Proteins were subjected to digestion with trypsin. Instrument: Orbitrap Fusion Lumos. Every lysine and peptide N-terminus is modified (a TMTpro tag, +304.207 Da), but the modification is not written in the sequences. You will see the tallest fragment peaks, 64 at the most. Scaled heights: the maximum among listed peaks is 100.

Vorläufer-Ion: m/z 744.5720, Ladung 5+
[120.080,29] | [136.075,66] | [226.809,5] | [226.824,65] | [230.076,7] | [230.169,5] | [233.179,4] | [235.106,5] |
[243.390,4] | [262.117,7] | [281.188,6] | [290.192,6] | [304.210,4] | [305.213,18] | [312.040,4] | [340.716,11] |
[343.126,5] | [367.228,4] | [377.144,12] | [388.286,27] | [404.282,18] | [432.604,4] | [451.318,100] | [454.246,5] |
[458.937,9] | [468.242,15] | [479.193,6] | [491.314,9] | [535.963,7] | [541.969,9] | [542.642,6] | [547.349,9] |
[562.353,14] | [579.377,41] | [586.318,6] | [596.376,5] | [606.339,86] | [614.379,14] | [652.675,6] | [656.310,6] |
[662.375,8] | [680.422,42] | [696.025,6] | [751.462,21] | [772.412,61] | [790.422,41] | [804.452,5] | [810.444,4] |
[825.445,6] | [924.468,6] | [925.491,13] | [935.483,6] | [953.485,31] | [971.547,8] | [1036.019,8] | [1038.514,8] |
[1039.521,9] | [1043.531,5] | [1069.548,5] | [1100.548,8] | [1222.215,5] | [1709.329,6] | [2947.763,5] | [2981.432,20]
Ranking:
1) VSDPSYFNDFDNKYGSSTDGYATQK (firm)
Theoretical neutral mass: 3717.8256 Da
Precursor mass error: -0.5 ppm
Bond coverage: 11 of 24
Residues the ladder does not order: P4-S5, N8-D19, G20-Y21
Ion assignments: 451.318 y1, 606.339 b3, 136.075 imm(Y), 772.412 b5-H2O, 680.422 y3, 790.422 b5, 579.377 y2, 953.485 b6, 120.080 imm(F), 751.462 y4, 404.282 b1, 305.213 intact tag, 562.353 y2-NH3, 925.491 a6, 377.144 int(FND), 340.716 y3 2+, 547.349 int(NK), 491.314 b2, 1100.548 b7, 662.375 int(DNK), 971.547 y6, 230.076 int(ND), 262.117 int(FN), 290.192 y2 2+, 825.445 int(DNKY), 935.483 b6-H2O, 235.106 int(YA), 367.228 y4-H2O 2+